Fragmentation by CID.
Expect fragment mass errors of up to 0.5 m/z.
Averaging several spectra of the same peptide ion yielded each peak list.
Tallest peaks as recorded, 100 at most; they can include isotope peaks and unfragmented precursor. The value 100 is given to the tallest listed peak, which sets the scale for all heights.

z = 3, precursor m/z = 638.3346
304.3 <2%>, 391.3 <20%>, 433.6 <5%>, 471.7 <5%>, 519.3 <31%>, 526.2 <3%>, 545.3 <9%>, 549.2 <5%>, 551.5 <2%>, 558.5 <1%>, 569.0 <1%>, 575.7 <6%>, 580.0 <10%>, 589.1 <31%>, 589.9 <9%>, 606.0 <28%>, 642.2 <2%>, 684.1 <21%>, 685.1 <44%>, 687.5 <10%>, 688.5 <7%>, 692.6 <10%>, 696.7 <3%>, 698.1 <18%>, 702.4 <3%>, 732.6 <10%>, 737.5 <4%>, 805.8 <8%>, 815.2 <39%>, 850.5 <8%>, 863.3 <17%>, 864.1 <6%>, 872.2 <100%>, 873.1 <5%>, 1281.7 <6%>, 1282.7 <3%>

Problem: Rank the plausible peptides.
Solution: GINFLLTNIS(+79.97)KLQSER (confidence 85%) / GINFLLT(+79.97)NISKLQSER (confidence 10%)
Too few site-determining ions to place the modification firmly.

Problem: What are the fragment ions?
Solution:
mz,ion
872.2,y14++
685.1,y11++
815.2,y13++
519.3,y4
606.0,precursor-H3PO4+++
391.3,y3
698.1,b12++
863.3,y14-H2O++ or y14-NH3++
692.6,y12-H3PO4++
732.6,y12-H2O++
545.3,b5
805.8,b14++ or y13-H2O++
1281.7,b11
549.2,y14-H3PO4+++
471.7,y8-H3PO4++
1282.7,b11 M+1
304.3,y2

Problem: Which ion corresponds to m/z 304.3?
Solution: The identity of the m/z 304.3 peak is y2: the last 2 residues (ER), charge 1+.

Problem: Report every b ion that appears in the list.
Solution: b5, b11 and b12.

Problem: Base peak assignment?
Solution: m/z 872.2 = y14++; the last 14 residues (NFLLTNISKLQSER), charge 2+.